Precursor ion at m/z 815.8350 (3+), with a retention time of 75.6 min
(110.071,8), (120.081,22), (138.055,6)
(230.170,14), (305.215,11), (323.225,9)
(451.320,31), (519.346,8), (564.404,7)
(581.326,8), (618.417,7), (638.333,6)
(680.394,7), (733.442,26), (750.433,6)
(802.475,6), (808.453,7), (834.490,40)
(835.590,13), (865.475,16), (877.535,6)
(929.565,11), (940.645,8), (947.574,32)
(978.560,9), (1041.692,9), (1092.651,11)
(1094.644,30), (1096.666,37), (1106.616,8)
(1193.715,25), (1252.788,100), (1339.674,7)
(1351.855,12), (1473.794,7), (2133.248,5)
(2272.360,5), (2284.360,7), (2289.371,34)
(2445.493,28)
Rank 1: [TMTpro]-LTVDTIFVPNTGK[TMTpro]K[TMTpro] (confidence 0.99)
Modified residues: a TMTpro tag on the N-terminus, a TMTpro tag on K13 and a TMTpro tag on K14; Calculated monoisotopic mass: 2444.4824 Da; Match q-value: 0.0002; Species: Rattus norvegicus; Measured neutral mass: 2444.483 Da; Residues whose order the peaks leave open: L1-T2, P9-N10, G12-K13
What each peak is: [(120.081, "F immonium"), (305.215, "whole tag"), (451.320, "y1"), (519.346, "b2"), (618.417, "b3"), (733.442, "b4"), (802.475, "internal PNTGK[TMTpro]"), (834.490, "b5"), (929.565, "b6-H2O"), (940.645, "y3"), (947.574, "b6"), (1041.692, "y4"), (1094.644, "b7"), (1193.715, "b8"), (1252.788, "y6"), (1351.855, "y7"), (2445.493, "prec")]

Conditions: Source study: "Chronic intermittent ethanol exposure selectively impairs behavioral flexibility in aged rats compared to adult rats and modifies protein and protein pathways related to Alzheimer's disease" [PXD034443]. Sample from Rattus norvegicus. The sample: material: hippocampus; time: young adult (8 weeks old at start); tmt mix: ethanol gavage and water gavage rats; fraction: 21. The proteins had been digested by trypsin. Source instrument: Q Exactive HF.